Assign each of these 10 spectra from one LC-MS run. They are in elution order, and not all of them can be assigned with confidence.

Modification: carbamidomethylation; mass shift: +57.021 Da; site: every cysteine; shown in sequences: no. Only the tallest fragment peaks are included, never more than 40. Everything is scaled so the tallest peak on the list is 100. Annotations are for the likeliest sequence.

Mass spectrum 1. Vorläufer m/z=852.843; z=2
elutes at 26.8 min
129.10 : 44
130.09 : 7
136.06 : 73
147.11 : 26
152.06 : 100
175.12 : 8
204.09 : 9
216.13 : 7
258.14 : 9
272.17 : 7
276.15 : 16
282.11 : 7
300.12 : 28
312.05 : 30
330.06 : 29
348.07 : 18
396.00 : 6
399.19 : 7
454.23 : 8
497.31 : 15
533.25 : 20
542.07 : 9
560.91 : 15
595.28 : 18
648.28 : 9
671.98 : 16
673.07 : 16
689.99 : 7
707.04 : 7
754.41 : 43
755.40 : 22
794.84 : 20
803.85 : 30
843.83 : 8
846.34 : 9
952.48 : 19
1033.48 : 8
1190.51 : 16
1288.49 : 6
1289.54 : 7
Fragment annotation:
129.10	y1-H2O
803.85	p-H3PO4^2
300.12	b3-H2O
147.11	y1
533.25	y4
276.15	y2
1190.51	y10-H3PO4
648.28	y5
258.14	y2-H2O
846.34	y7-H3PO4
843.83	p-H2O^2
399.19	b4-H2O
130.09	y1-NH3
1288.49	y10
Ranked matches: {"ETSVSKEDT(+79.97)DQEEK": 0.70, "ETSVS(+79.97)KEDTDQEEK": 0.20}
The fragments leave the site open.

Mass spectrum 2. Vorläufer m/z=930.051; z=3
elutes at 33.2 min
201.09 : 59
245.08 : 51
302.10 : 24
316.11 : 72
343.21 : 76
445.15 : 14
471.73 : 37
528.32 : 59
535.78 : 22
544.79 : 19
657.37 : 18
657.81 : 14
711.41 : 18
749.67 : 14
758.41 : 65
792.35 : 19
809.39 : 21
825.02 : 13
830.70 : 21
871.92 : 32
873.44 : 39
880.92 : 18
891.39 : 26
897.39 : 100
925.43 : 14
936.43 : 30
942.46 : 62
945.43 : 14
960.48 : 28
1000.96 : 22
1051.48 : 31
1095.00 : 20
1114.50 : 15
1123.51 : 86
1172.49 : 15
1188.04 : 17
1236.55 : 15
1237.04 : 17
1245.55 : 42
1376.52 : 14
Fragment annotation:
897.39	p-H3PO4^3
1123.51	y22-H3PO4^2
343.21	y3
316.11	b3
758.41	y7
942.46	y9-H3PO4
528.32	y5
201.09	b2
245.08	int(ED)
1245.55	y24-H3PO4^2
873.44	y8
471.73	y9-H3PO4^2
871.92	y17-H3PO4^2
1051.48	y20-H3PO4^2
936.43	y18-H3PO4^2
302.10	int(DEG)
1000.96	y19-H3PO4^2
535.78	y10-H3PO4^2
1095.00	y21-H3PO4^2
657.37	y6
1188.04	y23-H3PO4^2
1172.49	y22^2
657.81	y12-H3PO4^2
445.15	b4
Ranked matches: {"AEDEGSTEEGGKADEDKS(+79.97)DTEGKPAR": 0.99}
Chemical formula: C106H171N32O54P

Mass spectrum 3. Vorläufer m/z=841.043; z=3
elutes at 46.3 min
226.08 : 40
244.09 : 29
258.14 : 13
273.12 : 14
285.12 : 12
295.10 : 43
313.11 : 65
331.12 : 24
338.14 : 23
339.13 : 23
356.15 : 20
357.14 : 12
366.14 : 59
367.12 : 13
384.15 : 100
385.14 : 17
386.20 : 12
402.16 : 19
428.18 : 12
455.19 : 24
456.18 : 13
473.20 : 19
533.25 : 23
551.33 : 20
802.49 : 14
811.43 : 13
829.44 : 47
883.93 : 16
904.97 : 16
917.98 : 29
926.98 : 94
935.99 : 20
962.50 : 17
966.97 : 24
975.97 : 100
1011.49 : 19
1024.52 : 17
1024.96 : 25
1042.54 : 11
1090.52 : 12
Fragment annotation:
975.97	y17-H3PO4^2
384.15	b4-H2O
313.11	b3-H2O
829.44	y7
226.08	b2-H2O
244.09	b2
1024.96	y17^2
455.19	b5-H2O
331.12	b3
533.25	y4
551.33	int(PSPIR)
1011.49	y18-H3PO4^2
402.16	b4
473.20	b5
883.93	y15-H3PO4^2
273.12	int(NSA)
258.14	y2-NH3
811.43	y7-H2O
1090.52	y20-H3PO4^2
386.20	y3-H2O
Ranked matches: {"ENSAAPSPIRPHS(+79.97)TS(+79.97)PAKEEQK": 0.55, "ENSAAPSPIRPHST(+79.97)S(+79.97)PAKEEQK": 0.25}
The fragments leave the site open.

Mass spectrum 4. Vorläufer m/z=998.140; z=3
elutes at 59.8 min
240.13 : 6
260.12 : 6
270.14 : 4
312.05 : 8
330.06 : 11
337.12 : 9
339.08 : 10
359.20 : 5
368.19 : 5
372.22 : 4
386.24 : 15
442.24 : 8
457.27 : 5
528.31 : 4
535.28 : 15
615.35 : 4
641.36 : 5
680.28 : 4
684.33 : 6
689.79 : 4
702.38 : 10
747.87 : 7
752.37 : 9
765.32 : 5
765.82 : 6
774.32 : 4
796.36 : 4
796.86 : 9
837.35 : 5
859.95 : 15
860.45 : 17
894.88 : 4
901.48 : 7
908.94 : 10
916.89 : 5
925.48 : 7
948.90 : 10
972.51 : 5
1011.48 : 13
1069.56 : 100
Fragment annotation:
1069.56	y12
535.28	y12^2
386.24	y4
1011.48	b11-H3PO4
702.38	y8
901.48	y10
260.12	b3
240.13	int(PAA)
368.19	int(PAAQ)
972.51	y11
457.27	y5
270.14	int(ATP)
615.35	y7
528.31	y6
Ranked matches: {"SATPATDGRAT(+79.97)PATEESTVPAAQSSAAPAAK": 0.45, "SATPATDGRATPATEES(+79.97)TVPAAQSSAAPAAK": 0.10, "SATPAT(+79.97)DGRATPATEESTVPAAQSSAAPAAK": 0.10}
The fragments leave the site open.

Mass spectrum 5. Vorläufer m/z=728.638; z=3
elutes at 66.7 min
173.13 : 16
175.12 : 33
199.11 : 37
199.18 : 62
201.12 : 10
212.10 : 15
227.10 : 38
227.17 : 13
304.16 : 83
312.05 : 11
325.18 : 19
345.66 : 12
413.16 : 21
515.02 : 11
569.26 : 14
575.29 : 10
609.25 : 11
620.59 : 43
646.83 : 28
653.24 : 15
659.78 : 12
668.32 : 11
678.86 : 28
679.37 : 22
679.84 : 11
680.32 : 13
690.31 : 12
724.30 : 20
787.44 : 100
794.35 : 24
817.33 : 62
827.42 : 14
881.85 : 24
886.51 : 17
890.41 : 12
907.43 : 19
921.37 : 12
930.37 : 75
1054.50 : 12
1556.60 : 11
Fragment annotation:
304.16	y2
930.37	y16-H3PO4^2
817.33	y14-H3PO4^2
199.18	a2
227.10	int(PE)
199.11	int(PE-CO)
175.12	y1
881.85	y15-H3PO4^2
413.16	int(PEGE)
724.30	y12-H3PO4^2
173.13	int(TV-CO)
653.24	y16^3
227.17	b2
345.66	y5^2
659.78	y11-H3PO4^2
690.31	y5
609.25	y10-H3PO4^2
575.29	y4
201.12	int(TV)
Ranked matches: {"LLPEGEETVES(+79.97)DDDRDER": 0.90, "LLPEGEET(+79.97)VESDDDRDER": 0.05}
The fragments leave the site open.
Chemical formula: C84H135N24O42P

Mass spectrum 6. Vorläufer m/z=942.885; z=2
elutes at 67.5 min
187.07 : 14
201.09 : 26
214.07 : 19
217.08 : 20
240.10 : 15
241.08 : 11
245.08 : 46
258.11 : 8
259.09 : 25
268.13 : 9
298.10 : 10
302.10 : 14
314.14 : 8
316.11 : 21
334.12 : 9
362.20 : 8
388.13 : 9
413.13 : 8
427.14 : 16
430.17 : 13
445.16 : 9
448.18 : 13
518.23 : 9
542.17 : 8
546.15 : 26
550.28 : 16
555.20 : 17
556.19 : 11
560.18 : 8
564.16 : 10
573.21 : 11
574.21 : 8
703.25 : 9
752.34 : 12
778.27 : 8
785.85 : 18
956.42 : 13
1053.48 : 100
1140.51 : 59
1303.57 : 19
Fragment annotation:
1053.48	y11
1140.51	y12
217.08	b2
1303.57	y13
785.85	y16-H3PO4^2
550.28	y6
956.42	y10
752.34	y8
564.16	b5-H2O
362.20	y4
Ranked matches: {"ESS(+79.97)PTYSPGFSDSTSGAK": 0.85}
Chemical formula: C76H114N19O35P

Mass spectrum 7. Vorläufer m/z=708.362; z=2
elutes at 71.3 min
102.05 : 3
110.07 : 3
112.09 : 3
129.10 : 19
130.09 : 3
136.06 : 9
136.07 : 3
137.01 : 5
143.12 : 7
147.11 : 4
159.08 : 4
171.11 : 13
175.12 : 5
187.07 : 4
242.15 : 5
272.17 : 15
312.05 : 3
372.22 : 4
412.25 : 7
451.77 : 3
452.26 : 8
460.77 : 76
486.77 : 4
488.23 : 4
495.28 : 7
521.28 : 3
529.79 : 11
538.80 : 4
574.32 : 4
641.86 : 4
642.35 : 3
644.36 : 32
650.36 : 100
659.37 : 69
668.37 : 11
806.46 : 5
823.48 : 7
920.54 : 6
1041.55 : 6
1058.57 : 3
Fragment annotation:
460.77	y9^2
659.37	p-H3PO4^2
272.17	y2
171.11	b2
452.26	y9-NH3^2
495.28	y10-H3PO4^2
823.48	y8
412.25	y8^2
143.12	a2
920.54	y9
806.46	y8-NH3
175.12	y1
242.15	b3
159.08	int(AS)
538.80	y11-H3PO4^2
574.32	y12-H3PO4^2
112.09	immonium R-NH3
Ranked matches: {"GLASS(+79.97)PPGGALRPR": 0.98}
Chemical formula: C57H99N20O20P

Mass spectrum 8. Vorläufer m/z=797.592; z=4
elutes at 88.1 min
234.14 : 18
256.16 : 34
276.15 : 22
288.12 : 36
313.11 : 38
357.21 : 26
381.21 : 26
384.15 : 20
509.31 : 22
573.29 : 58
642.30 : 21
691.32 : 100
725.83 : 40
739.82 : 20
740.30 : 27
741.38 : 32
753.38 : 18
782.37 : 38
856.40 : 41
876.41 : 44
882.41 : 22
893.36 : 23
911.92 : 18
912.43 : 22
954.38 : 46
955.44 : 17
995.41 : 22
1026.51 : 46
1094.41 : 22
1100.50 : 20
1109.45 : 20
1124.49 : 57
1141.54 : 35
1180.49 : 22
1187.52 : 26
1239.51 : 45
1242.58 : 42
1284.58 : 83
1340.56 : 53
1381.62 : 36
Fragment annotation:
691.32	y12^2
1284.58	y11
876.41	y16-H3PO4^2
725.83	y13-H3PO4^2
782.37	y14-H3PO4^2
1381.62	y12
288.12	b3
381.21	y3
1187.52	y10
912.43	y17-H3PO4^2+i
509.31	y4
882.41	y7
1180.49	b11
995.41	b9
1100.50	y9
1109.45	b10
234.14	y2
911.92	y17-H3PO4^2
753.38	y6
955.44	y18-H3PO4^2
Ranked matches: {"TDATDGRDYNASASTIS(+79.97)PPSSMEEDKFSK": 0.99}
Chemical formula: C128H200N35O56PS

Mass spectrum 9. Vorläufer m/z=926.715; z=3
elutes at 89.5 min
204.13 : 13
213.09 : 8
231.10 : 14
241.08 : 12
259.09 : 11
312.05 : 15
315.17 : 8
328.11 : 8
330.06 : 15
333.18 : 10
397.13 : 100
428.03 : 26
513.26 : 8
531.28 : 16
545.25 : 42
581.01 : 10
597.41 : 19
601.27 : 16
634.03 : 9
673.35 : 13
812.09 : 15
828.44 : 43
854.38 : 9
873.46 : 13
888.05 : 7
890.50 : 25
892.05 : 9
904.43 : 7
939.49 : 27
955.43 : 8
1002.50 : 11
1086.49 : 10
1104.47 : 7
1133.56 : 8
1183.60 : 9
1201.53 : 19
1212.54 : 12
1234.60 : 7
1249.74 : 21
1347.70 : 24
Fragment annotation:
545.25	y5
1347.70	y12
231.10	a2
204.13	y2
873.46	y8
673.35	y6
241.08	b2-H2O
259.09	b2
1002.50	y9
333.18	y3
1086.49	y20-H3PO4^2
955.43	y16^2
1133.56	y10
328.11	b3-H2O
315.17	y3-H2O
1234.60	y11
Ranked matches: {"EESYESSGEHES(+79.97)LTMESLKPDEGK": 0.35, "EESYES(+79.97)SGEHESLTMESLKPDEGK": 0.35, "EESYESS(+79.97)GEHESLTMESLKPDEGK": 0.20}
The fragments leave the site open.

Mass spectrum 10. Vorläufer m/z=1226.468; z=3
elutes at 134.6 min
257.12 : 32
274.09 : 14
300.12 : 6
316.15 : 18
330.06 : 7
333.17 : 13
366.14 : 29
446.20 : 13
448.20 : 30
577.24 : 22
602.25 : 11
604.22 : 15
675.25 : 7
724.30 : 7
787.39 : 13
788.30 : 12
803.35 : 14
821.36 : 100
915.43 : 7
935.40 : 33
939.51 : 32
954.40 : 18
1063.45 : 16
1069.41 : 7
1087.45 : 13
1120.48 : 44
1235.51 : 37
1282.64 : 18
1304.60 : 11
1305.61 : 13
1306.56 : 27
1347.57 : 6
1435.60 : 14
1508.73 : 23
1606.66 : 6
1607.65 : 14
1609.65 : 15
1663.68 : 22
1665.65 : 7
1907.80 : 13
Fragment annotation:
821.36	y7
1120.48	y11
935.40	y8
257.12	b3
448.20	y4
577.24	y5
316.15	y3-NH3
1063.45	y10
604.22	int(PFEDD)
333.17	y3
602.25	int(PFGGNE)
675.25	int(PFEDDA)
724.30	y6
Ranked matches: {"GQAYAT(+79.97)EWS(+79.97)DDESGNPFGGNEANGGANPFEDDAK": 0.25, "GQAYAT(+79.97)EWSDDES(+79.97)GNPFGGNEANGGANPFEDDAK": 0.25, "GQAYATEWS(+79.97)DDES(+79.97)GNPFGGNEANGGANPFEDDAK": 0.20, "GQAY(+79.97)ATEWS(+79.97)DDESGNPFGGNEANGGANPFEDDAK": 0.10}
The fragments leave the site open.

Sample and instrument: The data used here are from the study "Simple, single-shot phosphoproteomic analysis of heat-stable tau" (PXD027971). The study covers Macaca mulatta and Rattus norvegicus. The enzyme used for digestion was trypsin. Analysis was carried out on Q Exactive.